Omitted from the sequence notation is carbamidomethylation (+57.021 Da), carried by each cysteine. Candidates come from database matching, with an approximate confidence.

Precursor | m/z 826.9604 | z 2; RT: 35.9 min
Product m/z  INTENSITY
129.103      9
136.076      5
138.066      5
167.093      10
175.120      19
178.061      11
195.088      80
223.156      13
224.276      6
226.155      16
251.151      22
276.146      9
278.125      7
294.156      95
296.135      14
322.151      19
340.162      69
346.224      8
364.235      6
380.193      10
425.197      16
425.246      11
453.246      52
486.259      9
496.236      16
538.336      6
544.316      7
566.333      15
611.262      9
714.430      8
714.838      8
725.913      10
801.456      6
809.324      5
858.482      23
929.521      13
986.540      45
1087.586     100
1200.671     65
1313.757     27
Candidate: TTHLITGAGSGIGAAVAR
Conf.: very strong
Alternative assignments: none
Modifications: none
Calculated monoisotopic mass: 1651.9006 Da
Precursor error: +3.4 ppm
Explained intensity: 59%
Bond coverage: 11 of 17
Protein: SDR family oxidoreductase (OGH68_25935, A0ABY6IEG0)
Marked peaks: 175.120: y1 +R; 544.316: y6; 714.430: y8 +GI; 801.456: y9 +S; 858.482: y10 +G; 929.521: y11 +A; 986.540: y12 +G; 1087.586: y13 +T; 1200.671: y14 +I; 1313.757: y15 +L; 725.913: y16 2+ +H; 340.162: b3 +TTH; 453.246: b4 +L; 566.333: b5 +I; 322.151: b3-H2O; 538.336: a5; 223.156: internal HL-CO; 251.151: internal HL; 364.235: internal HLI

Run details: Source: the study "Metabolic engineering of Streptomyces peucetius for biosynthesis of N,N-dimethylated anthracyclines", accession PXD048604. organism=Streptomyces peucetius subsp. caesius. Digestion: trypsin. Instrument: Q Exactive HF, HCD.